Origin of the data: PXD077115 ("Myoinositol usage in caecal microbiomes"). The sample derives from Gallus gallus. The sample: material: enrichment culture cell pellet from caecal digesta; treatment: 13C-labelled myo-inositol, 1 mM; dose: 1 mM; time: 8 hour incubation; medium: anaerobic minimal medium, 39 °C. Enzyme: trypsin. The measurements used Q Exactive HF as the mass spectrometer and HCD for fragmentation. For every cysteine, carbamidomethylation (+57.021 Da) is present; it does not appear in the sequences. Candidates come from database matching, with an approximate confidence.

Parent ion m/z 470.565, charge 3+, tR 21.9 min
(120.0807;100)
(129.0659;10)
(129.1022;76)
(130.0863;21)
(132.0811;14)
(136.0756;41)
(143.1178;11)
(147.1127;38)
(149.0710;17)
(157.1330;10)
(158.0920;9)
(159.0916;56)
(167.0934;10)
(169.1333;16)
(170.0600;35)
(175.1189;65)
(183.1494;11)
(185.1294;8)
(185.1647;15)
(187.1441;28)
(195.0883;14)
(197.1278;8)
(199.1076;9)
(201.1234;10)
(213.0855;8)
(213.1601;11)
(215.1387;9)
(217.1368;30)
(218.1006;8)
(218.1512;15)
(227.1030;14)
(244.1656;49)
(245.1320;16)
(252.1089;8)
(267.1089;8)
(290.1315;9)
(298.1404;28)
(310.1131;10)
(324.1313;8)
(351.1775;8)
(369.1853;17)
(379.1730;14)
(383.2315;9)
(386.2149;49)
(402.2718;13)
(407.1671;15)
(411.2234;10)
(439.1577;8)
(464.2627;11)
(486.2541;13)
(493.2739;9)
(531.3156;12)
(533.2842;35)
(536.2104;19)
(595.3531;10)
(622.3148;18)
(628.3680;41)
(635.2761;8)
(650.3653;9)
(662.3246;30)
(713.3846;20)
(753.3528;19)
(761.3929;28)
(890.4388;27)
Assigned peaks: y1 +R 175.12, y3 +PN 386.21, y4 +F 533.28, y5 +E 662.32, y6 +V 761.39, y7 +E 890.44, y1-NH3 158.09, y3-NH3 369.19, a2 183.15, int(DGH) 310.11, int(GHE) 324.13, int(PDGH) 407.17, int(DGHE) 439.16, int(PDGHE) 536.21, int(PDGHEV) 635.28, imm. F 120.08
Sequence: LPDGHEVEFPNR (0.99)
Mods: none
Chemical formula: C62H92N18O20
Monoisotopic mass: 1408.6735 Da
Intensity explained: 33%
Bonds covered: 6 of 11
Source protein: Galectin (LGALS2, A0A8V0YUQ3)
Location: 161-172
Neutral mass: 1408.673 Da
Order not shown by the fragments: L1-H5, P10-N11